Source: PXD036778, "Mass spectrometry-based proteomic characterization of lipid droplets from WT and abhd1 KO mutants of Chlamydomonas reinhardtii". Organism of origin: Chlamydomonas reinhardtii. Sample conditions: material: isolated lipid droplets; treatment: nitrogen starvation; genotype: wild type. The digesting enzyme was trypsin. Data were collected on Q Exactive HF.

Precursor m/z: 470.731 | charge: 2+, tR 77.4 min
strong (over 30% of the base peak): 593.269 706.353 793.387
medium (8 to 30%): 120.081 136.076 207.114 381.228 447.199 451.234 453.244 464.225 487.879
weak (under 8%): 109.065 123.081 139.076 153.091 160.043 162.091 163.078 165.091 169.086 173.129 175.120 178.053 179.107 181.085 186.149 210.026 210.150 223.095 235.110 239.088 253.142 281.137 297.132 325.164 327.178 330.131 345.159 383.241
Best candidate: FSIEW[+31.9898]AR [good, 85%]
Modifications: dioxidation on W5 | Theoretical neutral mass: 939.4450 Da | Intensity explained: 71% | Cleavages seen: 5 of 6 | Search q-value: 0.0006 | Taxon: Chlamydomonas reinhardtii | Neutral mass: 939.447 Da | Order not fixed by the main ion series: W5-A6
Identified fragments: 120.08 imm. F, 175.12 y1, 207.11 a2, 235.11 b2, 447.20 y3-NH3, 464.23 y3, 593.27 y4, 706.35 y5, 793.39 y6